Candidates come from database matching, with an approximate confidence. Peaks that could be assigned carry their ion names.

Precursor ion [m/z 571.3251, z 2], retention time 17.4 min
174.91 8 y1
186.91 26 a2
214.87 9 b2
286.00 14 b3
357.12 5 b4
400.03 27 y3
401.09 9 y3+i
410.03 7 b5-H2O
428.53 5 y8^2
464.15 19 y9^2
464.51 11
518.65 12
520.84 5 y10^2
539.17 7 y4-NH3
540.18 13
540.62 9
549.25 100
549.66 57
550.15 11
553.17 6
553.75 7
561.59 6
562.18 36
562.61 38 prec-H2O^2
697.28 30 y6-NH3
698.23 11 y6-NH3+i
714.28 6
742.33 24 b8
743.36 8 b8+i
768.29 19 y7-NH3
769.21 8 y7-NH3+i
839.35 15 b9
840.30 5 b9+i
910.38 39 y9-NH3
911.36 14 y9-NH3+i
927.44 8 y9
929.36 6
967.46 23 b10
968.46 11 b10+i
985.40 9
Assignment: TIAAAGTRPQR 99%
Mods: none | Molecular formula: C47H84N18O15 | Monoisotopic mass: 1140.6364 Da | Error: -0.6 ppm | Order not fixed by the main ion series: A5-R8

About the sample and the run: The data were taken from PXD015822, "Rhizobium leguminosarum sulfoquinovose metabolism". Taxonomy: Rhizobium cf. leguminosarum. Sample conditions: material: whole cell lysate; treatment: sulfoquinovose. Protein digestion was performed with trypsin. Instrument: LTQ Orbitrap Elite; fragmentation: CID. Fragment masses are of low resolution, good to about 0.5 m/z.